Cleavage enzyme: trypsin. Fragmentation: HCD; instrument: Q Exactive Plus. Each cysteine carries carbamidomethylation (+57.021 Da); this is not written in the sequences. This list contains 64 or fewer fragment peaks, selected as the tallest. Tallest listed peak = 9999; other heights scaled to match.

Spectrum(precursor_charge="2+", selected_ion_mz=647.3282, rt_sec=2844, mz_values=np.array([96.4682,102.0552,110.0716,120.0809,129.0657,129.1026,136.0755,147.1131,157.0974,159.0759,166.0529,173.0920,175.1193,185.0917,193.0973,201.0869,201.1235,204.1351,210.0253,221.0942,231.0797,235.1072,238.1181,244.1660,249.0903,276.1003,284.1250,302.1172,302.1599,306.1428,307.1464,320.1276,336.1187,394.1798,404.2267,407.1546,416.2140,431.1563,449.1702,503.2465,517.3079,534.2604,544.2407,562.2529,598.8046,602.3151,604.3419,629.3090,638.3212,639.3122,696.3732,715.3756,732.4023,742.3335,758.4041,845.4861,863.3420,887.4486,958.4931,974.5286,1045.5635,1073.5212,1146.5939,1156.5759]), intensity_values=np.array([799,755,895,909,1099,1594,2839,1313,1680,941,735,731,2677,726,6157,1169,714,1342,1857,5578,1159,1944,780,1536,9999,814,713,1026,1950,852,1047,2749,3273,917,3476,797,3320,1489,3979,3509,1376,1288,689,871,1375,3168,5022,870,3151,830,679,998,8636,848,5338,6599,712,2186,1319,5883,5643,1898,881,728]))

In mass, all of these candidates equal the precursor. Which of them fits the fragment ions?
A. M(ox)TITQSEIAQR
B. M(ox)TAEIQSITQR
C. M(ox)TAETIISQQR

B
Counting the matched b and y ions gives 5 for A, 12 for B and 8 for C.

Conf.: near certain
Fragment assignments: Imm-E (102.0552), internal TA (173.0920), y1 (175.1193), b2-64 (185.0917), internal AE (201.0869), internal SI (201.1235), a2 (221.0942), b2-18 (231.0797), b2 (249.0903), b3-18 (302.1172), b3 (320.1276), y3 (404.2267), b4-18 (431.1563), b4 (449.1702), y4 (517.3079), a5 (534.2604), b5-18 (544.2407), b5 (562.2529), y5 (604.3419), precursor-18^2 (638.3212), y6-17 (715.3756), y6 (732.4023), y7 (845.4861), y8 (974.5286), y9 (1045.5635)